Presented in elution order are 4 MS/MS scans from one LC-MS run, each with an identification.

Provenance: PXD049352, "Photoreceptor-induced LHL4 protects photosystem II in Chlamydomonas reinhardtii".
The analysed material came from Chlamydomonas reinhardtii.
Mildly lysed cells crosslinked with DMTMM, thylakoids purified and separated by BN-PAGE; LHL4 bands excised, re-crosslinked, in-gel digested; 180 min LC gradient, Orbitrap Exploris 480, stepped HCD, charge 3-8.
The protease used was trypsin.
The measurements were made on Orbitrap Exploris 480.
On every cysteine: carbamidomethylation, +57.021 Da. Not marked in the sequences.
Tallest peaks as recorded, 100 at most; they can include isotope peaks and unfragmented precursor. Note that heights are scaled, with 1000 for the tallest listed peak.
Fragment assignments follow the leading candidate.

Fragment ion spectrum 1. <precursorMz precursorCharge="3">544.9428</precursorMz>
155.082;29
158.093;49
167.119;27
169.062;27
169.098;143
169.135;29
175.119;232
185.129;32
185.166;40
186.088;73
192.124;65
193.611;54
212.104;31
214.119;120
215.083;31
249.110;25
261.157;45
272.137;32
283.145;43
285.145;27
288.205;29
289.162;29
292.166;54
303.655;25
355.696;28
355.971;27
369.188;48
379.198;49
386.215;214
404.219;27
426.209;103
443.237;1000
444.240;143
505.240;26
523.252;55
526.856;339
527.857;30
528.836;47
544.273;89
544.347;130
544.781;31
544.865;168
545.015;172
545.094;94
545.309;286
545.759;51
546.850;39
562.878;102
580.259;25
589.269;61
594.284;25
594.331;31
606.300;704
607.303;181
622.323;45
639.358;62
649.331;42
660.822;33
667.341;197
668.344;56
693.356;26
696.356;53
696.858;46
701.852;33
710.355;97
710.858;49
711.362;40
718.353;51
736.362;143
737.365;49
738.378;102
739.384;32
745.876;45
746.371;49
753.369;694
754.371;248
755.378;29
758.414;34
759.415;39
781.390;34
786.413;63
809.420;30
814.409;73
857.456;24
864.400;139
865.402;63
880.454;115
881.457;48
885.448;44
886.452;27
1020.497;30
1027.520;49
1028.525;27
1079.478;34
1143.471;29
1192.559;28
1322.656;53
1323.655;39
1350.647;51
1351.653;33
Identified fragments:
* 155.08 = int. GP
* 158.09 = y1-NH3
* 169.10 = int. AP
* 175.12 = y1
* 193.61 = y3 2+
* 212.10 = int. PN
* 214.12 = b3
* 272.14 = y2-NH3
* 289.16 = y2
* 303.66 = y5 2+
* 369.19 = y3-NH3
* 386.22 = y3
* 426.21 = y4-NH3
* 443.24 = y4
* 444.24 = y4 M+1
* 589.27 = y5-NH3
* 606.30 = y5
* 607.30 = y5 M+1
* 710.36 = y13 2+
* 710.86 = y13 2+ M+1
* 711.36 = y13 2+ M+2
* 745.88 = y14 2+
* 746.37 = y14 2+ M+1
* 753.37 = y6
* 754.37 = y6 M+1
* 755.38 = y6 M+2
* 781.39 = y15 2+
* 864.40 = y7
* 865.40 = y7 M+1
* 880.45 = b10
* 881.46 = b10 M+1
* 1020.50 = y9
* 1027.52 = b11
* 1028.53 = b11 M+1
* 1322.66 = y12
* 1323.66 = y12 M+1
Interpretation: AAAPKSSGVE(-18.01)FYGPNR
Reliability: 90%
Chemical formula: C73H109N21O22
Neutral mass: 1631.807 Da

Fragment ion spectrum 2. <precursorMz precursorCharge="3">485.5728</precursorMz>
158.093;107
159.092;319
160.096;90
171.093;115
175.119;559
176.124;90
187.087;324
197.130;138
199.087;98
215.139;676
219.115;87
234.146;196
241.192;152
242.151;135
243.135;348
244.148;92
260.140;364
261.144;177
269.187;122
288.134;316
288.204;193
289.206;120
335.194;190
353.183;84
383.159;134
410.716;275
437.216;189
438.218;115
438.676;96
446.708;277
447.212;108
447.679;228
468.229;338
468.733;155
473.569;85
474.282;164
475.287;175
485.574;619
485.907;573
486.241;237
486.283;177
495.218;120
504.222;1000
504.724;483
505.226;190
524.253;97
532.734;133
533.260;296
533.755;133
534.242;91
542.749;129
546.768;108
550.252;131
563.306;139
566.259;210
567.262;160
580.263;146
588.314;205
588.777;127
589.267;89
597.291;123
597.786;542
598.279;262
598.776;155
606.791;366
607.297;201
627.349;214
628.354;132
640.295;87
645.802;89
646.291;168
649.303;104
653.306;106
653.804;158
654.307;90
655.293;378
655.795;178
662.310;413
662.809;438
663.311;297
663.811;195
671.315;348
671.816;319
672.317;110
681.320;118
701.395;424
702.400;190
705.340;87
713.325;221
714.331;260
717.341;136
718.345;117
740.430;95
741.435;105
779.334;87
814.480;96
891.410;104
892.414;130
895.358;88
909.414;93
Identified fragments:
* 159.09 = y3-H2O 2+
* 215.14 = a2
* 234.15 = y2
* 243.14 = b2
* 335.19 = y3
* 485.57 = parent 3+
* 485.91 = parent 3+ M+1
* 486.24 = parent 3+ M+2
* 550.25 = y10 2+
* 563.31 = y5
* 597.79 = y11-H2O 2+
* 598.28 = y11-NH3 2+
* 598.78 = y11-NH3 2+ M+1
* 606.79 = y11 2+
* 607.30 = y11 2+ M+1
* 662.31 = y12-H2O 2+
* 662.81 = y12-NH3 2+
* 663.31 = y12-NH3 2+ M+1
* 663.81 = y12-NH3 2+ M+2
* 671.32 = y12 2+
* 671.82 = y12 2+ M+1
* 672.32 = y12 2+ M+2
* 892.41 = b8
Interpretation: LEIQAIADDITSK plus a calcium ion in place of two protons (+37.947 Da), site not determined
Reliability: 90%
Neutral mass: 1453.697 Da

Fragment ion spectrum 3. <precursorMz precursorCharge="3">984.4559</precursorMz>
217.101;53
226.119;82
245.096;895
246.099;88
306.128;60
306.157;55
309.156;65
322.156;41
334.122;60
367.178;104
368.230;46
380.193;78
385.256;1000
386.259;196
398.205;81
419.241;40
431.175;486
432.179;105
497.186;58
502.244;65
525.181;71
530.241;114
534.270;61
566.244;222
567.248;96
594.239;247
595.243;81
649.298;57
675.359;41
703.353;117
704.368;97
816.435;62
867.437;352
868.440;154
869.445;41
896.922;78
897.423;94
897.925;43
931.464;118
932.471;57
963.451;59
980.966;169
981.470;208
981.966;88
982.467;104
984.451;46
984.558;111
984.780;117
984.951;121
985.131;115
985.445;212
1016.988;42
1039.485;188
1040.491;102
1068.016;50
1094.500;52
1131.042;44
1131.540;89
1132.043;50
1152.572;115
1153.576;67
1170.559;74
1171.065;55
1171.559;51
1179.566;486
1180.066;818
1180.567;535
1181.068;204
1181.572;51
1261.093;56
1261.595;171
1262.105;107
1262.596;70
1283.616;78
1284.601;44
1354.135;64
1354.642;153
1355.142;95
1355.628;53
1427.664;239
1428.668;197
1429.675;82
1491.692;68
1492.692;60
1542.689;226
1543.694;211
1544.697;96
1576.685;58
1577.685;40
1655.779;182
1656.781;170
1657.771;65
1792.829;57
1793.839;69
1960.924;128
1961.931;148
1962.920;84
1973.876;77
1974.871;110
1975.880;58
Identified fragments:
* 217.10 = a2
* 226.12 = int. PGA
* 245.10 = b2
* 246.10 = b2 M+1
* 306.13 = int. M(+15.99)W-CO
* 306.16 = int. PAH
* 334.12 = int. M(+15.99)W
* 367.18 = b3-CH4SO
* 368.23 = y3-NH3
* 385.26 = y3
* 386.26 = y3 M+1
* 398.21 = int. PGATA
* 419.24 = int. PAHL
* 431.18 = b3
* 432.18 = b3 M+1
* 497.19 = int. M(+15.99)WY
* 530.24 = b4-CH4SO
* 534.27 = int. PAHLD
* 566.24 = a4
* 567.25 = a4 M+1
* 594.24 = b4
* 595.24 = b4 M+1
* 704.37 = y6
* 867.44 = y7
* 868.44 = y7 M+1
* 869.45 = y7 M+2
* 896.92 = y16 2+
* 897.42 = y16 2+ M+1
* 897.93 = y16 2+ M+2
* 980.97 = y18 2+
* 981.47 = y18 2+ M+1
* 981.97 = y18 2+ M+2
* 982.47 = y18 2+ M+3
* 984.45 = parent 3+
* 984.78 = parent 3+ M+1
* 1039.49 = y9
* 1040.49 = y9 M+1
* 1131.04 = y22 2+
* 1131.54 = y22 2+ M+1
* 1132.04 = y22 2+ M+2
* 1152.57 = y10
* 1153.58 = y10 M+1
* 1170.56 = y23-H2O 2+
* 1171.07 = y23-H2O 2+ M+1
* 1171.56 = y23-H2O 2+ M+2
* 1179.57 = y23 2+
* 1180.07 = y23 2+ M+1
* 1180.57 = y23 2+ M+2
* 1181.07 = y23 2+ M+3
* 1261.09 = y24 2+
* 1283.62 = y11
* 1354.14 = y25 2+
* 1354.64 = y25 2+ M+1
* 1355.14 = y25 2+ M+2
* 1427.66 = y13
* 1428.67 = y13 M+1
* 1429.68 = y13 M+2
* 1542.69 = y14
* 1543.69 = y14 M+1
* 1544.70 = y14 M+2
* 1655.78 = y15
* 1656.78 = y15 M+1
* 1657.77 = y15 M+2
* 1792.83 = y16
* 1793.84 = y16 M+1
* 1960.92 = y18
* 1961.93 = y18 M+1
* 1962.92 = y18 M+2
Interpretation: PM(+15.99)WYPGATAPAHLDGSMLGDYGFDPLR
Reliability: 90%
Runners-up: P(+15.99)MWYPGATAPAHLDGSMLGDYGFDPLR (confidence 5%)
Positional isomers that this scan does not fully resolve.
Chemical formula: C134H191N33O39S2
Neutral mass: 2950.346 Da

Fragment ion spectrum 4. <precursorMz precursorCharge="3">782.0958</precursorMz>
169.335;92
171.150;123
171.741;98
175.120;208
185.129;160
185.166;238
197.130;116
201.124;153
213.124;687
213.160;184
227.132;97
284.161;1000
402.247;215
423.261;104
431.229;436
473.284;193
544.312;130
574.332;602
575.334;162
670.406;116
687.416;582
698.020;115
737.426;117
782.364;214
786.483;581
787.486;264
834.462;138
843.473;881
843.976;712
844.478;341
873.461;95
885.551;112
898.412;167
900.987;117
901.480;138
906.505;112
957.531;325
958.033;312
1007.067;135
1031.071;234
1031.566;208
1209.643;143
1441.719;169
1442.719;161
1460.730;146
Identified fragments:
* 175.12 = y1
* 185.13 = a2
* 185.17 = int. VL-CO
* 201.12 = int. LS
* 213.12 = b2
* 213.16 = int. VL
* 284.16 = b3
* 402.25 = y3
* 431.23 = b4
* 473.28 = y4
* 544.31 = b5
* 574.33 = y5
* 575.33 = y5 M+1
* 687.42 = y6
* 786.48 = y7
* 787.49 = y7 M+1
* 834.46 = y15-H2O 2+
* 843.47 = y15 2+
* 843.98 = y15 2+ M+1
* 844.48 = y15 2+ M+2
* 885.55 = y8
* 900.99 = y16 2+
* 957.53 = y17 2+
* 958.03 = y17 2+ M+1
* 1031.07 = y18 2+
* 1031.57 = y18 2+ M+1
* 1441.72 = b13-H2O
* 1442.72 = b13-H2O M+1
Interpretation: (+27.99)-ALAFIDPDRLSMTVVLTALNR
Reliability: 90%
Chemical formula: C104H174N28O31S
Neutral mass: 2343.266 Da